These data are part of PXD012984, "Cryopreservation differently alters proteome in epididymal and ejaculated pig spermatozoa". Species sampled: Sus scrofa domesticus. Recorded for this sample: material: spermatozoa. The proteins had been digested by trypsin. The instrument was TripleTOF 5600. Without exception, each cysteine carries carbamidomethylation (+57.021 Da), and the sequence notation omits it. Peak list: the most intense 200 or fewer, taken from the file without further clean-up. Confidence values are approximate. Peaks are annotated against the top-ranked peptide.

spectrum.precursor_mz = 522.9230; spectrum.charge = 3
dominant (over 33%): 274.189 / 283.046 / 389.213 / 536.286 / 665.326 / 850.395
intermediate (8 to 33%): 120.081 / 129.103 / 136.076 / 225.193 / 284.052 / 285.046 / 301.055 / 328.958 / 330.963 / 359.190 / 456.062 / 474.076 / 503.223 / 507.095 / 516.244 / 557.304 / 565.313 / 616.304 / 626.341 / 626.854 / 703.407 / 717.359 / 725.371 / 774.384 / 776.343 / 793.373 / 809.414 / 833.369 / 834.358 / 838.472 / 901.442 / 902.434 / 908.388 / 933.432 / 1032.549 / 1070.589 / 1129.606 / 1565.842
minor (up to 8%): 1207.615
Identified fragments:
274.189	y2+
389.213	y3+
536.286	y4+
665.326	y5+
793.373	y6+
850.395	y7+
503.223	b4+
616.304	b5+
717.359	b6+
359.190	b6++
774.384	b7+
902.434	b8+
516.244	b9++
776.343	y6-NH3+
833.369	y7-NH3+
933.432	y8-H2O+
120.081	imm F
Call: CKDVLTGQEFDVR
Chance of being right: 99%
Chemical formula: C66H107N19O23S | Calculated monoisotopic mass: 1565.7508 Da | Error: -2.3 ppm | Precursor neutral mass: 1565.747 Da | Order not fixed by the main ion series: C1-V4, V12-R13